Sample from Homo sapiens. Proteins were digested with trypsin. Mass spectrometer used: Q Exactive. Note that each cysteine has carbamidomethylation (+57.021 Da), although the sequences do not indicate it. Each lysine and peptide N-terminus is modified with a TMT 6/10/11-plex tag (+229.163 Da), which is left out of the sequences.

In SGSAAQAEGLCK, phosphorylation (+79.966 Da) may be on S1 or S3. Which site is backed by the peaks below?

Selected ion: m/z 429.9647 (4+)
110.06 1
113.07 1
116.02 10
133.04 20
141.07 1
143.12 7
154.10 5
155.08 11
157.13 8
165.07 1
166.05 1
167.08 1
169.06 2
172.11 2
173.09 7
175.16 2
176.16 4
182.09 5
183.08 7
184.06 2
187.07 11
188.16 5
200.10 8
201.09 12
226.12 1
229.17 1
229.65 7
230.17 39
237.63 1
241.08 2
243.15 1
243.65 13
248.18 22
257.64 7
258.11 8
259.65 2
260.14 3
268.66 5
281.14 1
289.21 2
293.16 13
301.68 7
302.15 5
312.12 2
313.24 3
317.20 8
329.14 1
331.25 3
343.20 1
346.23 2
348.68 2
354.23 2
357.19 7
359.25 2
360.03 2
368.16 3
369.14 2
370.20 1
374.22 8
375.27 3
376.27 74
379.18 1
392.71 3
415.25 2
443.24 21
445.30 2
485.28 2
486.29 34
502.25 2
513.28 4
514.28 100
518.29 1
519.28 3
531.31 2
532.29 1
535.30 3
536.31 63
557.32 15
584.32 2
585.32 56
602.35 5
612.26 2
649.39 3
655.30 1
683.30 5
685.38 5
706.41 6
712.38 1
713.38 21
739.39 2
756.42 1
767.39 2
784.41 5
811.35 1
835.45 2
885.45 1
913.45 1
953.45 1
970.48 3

Position of the modification: S3. Written out: SGS(+79.97)AAQAEGLCK. Agreement with b1 at 317.20 and b2 at 374.22 is found for S3 but not for S1.

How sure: firm
Matched peaks: 376.27 [y1]; 536.31 [y2]; 268.66 [y2^2]; 649.39 [y3]; 706.41 [y4]; 835.45 [y5]; 317.20 [b1]; 374.22 [b2]; 612.26 [b4]; 683.30 [b5]; 811.35 [b6]; 359.25 [y1-17]; 518.29 [y2-18]; 519.28 [y2-17]; 260.14 [y2-17^2]; 443.24 [b3-98]; 514.28 [b4-98]; 585.32 [b5-98]; 713.38 [b6-98]; 784.41 [b7-98]; 913.45 [b8-98]; 970.48 [b9-98]; 289.21 [a1]; 346.23 [a2]; 655.30 [a5]; 169.06 [internal EG-18]; 172.11 [internal AQ-28]; 173.09 [internal AE-28]; 183.08 [internal AE-18]; 187.07 [internal EG]; 200.10 [internal AQ]; 201.09 [internal AE]; 258.11 [internal AEG]; 329.14 [internal QAE]; 133.04 [immonium C(cam)]; 230.17 [whole tag]